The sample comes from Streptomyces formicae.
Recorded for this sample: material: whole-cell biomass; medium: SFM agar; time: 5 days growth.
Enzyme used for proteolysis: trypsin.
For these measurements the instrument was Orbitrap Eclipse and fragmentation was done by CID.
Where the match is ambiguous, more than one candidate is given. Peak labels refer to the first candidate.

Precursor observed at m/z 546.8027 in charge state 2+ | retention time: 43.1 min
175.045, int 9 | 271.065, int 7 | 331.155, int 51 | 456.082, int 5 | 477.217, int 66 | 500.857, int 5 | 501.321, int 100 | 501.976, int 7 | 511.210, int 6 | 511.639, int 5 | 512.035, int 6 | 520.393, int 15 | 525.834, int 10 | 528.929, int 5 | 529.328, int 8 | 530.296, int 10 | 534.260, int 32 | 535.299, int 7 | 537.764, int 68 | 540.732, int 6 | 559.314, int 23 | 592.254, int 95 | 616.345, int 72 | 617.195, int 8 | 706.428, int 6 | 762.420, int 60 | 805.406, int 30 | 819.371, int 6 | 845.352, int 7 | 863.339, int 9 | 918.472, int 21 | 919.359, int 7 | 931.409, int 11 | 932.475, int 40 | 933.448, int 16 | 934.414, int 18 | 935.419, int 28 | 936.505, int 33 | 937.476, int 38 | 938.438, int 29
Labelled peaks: 501.32 -> y5+ | 616.35 -> y6+ | 805.41 -> b6+ | 918.47 -> b7+
Likeliest peptide: (+304.21)-GDDGGVLR (99%)
Modifications: a TMTpro tag on the N-terminus; Monoisotopic mass: 1091.5896 Da; Cleavages seen: 4 of 7; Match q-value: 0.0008; Species: Streptomyces formicae; Measured neutral mass: 1091.591 Da